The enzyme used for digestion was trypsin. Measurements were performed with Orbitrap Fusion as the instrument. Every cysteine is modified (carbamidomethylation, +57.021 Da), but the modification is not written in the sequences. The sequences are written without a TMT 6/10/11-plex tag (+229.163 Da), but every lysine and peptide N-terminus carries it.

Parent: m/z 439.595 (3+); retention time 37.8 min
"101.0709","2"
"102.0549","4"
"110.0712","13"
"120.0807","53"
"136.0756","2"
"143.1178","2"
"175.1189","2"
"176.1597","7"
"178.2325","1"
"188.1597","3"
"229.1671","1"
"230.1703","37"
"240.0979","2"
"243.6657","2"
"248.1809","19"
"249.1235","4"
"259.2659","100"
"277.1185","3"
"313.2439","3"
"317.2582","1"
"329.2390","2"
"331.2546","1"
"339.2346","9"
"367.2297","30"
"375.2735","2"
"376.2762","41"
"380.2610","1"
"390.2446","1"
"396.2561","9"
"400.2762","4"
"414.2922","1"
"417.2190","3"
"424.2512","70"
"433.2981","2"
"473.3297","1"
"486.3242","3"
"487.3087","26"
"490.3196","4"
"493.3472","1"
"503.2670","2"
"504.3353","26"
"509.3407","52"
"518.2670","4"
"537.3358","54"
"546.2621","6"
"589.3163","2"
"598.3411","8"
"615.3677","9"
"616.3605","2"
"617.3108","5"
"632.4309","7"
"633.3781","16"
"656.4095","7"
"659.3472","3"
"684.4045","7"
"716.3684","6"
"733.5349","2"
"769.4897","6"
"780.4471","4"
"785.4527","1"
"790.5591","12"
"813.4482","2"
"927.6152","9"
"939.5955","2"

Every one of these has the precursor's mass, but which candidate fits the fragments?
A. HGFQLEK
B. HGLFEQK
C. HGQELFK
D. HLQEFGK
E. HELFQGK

B, namely HGLFEQK.

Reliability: confident, 99%
Interpreted peaks:
  376.2762 y1
  504.3353 y2
  633.3781 y3
  780.4471 y4
  367.2297 b1
  424.2512 b2
  537.3358 b3
  684.4045 b4
  813.4482 b5
  486.3242 y2-H2O
  487.3087 y2-NH3
  615.3677 y3-H2O
  339.2346 a1
  396.2561 a2
  509.3407 a3
  656.4095 a4
  785.4527 a5
  249.1235 int(FE-CO)
  277.1185 int(FE)
  101.0709 immonium Q
  102.0549 immonium E
  110.0712 immonium H
  120.0807 immonium F
  230.1703 intact tag